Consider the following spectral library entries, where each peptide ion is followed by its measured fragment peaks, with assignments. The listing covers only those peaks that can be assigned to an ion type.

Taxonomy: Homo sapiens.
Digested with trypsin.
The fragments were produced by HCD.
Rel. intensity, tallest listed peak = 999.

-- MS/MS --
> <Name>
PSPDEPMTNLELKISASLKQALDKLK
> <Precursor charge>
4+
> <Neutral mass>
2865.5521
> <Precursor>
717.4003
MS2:
{129.104, 689} "y1-H2O"
{147.114, 137} "y1"
{157.098, 636} "a2"
{167.084, 60} "b2-H2O"
{185.094, 639} "b2"
{213.088, 471} "internal PD"
{242.188, 56} "y2-H2O"
{260.198, 81} "y2"
{300.120, 163} "internal SPD"
{342.132, 739} "internal PDE"
{388.294, 272} "y3"
{429.166, 152} "internal SPDE"
{444.192, 66} "internal PMTN"
{526.217, 165} "b5"
{651.397, 76} "y12^2"
{671.380, 800} "y24^4"
{671.628, 999} "y24^4 M+1"
{687.444, 181} "y6"
{693.138, 174} "y25^4"
{705.091, 60} "y19^3"
{707.938, 211} "y13^2"
{748.780, 55} "y20^3"
{771.988, 204} "y14^2"
{781.126, 819} "y21^3"
{798.482, 180} "y7-NH3"
{815.503, 249} "y7"
{824.146, 72} "y22^3"
{828.527, 143} "y15^2"
{829.030, 183} "y15^2 M+1"
{893.054, 220} "y16^2"
{894.834, 825} "y24^3"
{923.848, 181} "y25^3"
{943.599, 136} "y8"
{1006.625, 69} "y18^2"
{1057.137, 248} "y19^2"
{1122.665, 75} "y20^2"
{1123.160, 199} "y20^2 M+1"
{1162.677, 73} "y21-NH3^2"
{1171.187, 764} "y21^2"
{1293.220, 75} "y23^2"
{1301.781, 69} "y12"
{1414.877, 64} "y13"
Probability correct: 0.99

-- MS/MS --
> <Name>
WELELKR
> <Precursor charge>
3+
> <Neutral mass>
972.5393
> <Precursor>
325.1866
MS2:
{159.092, 798} "imm W"
{175.119, 999} "y1"
{208.653, 388} "y3^2"
{215.139, 589} "internal EL-CO"
{225.123, 302} "internal EL-H2O"
{242.187, 63} "internal LK"
{243.134, 182} "internal EL"
{264.169, 96} "y4-H2O^2"
{286.186, 142} "y2-NH3"
{303.214, 956} "y2"
{316.130, 120} "b2"
{319.513, 175} "p-NH3^3"
{329.716, 140} "y5^2"
{385.232, 625} "y6-H2O^2"
{394.240, 71} "y6^2"
{416.298, 809} "y3"
{527.328, 183} "y4-H2O"
{545.341, 737} "y4"
{658.430, 76} "y5"
Probability correct: 0.99

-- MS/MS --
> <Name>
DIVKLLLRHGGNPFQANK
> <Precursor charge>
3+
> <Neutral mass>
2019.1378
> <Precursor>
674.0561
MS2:
{110.073, 115} "imm H"
{120.081, 258} "imm F"
{129.103, 999} "y1-H2O"
{130.087, 132} "y1-NH3"
{147.113, 305} "y1"
{201.124, 815} "a2"
{228.171, 162} "internal VK"
{229.119, 521} "b2"
{261.157, 256} "y2"
{328.189, 106} "b3"
{332.194, 158} "y3"
{564.997, 153} "y15^3"
{569.368, 153} "b5"
{598.021, 187} "y16^3"
{658.899, 156} "b12^2"
{659.401, 176} "b12^2 M+1"
{668.383, 299} "p-NH3^3"
{669.863, 187} "y12^2"
{670.363, 195} "y12^2 M+1"
{704.375, 122} "y6"
{726.398, 357} "y13^2"
{774.429, 125} "y14-NH3^2"
{780.962, 135} "b14^2"
{781.464, 165} "b14^2 M+1"
{782.942, 719} "y14^2"
{838.478, 112} "y15-NH3^2"
{844.991, 228} "b15^2"
{846.989, 603} "y15^2"
{880.507, 196} "b16^2"
{896.522, 346} "y16^2"
{937.533, 155} "b17^2"
{1069.530, 89} "y10"
Probability correct: 0.99

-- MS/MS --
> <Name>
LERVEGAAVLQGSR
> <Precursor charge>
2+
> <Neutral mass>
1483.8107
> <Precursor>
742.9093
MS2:
{158.092, 135} "y1-NH3"
{175.118, 251} "y1"
{215.138, 170} "a2"
{242.150, 57} "internal LQ"
{243.132, 204} "b2"
{302.144, 132} "y3-NH3"
{319.171, 171} "y3"
{382.207, 309} "b3-NH3"
{399.232, 353} "b3"
{430.202, 143} "y4-NH3"
{447.228, 80} "y4"
{498.302, 148} "b4"
{543.287, 52} "y5-NH3"
{560.313, 208} "y5"
{613.339, 174} "y12-NH3^2"
{621.846, 999} "y12^2"
{627.344, 493} "b5"
{659.381, 135} "y6"
{730.419, 175} "y7"
{733.903, 291} "p-H2O^2"
{734.402, 453} "p-NH3^2"
{755.412, 48} "b7"
{801.449, 56} "y8"
{826.437, 209} "b8"
{858.476, 958} "y9"
{897.511, 152} "a9"
{925.508, 417} "b9"
{969.510, 56} "y10-H2O"
{987.522, 489} "y10"
{1010.599, 82} "a10"
{1038.598, 262} "b10"
{1086.586, 505} "y11"
{1166.656, 145} "b11"
Probability correct: 0.99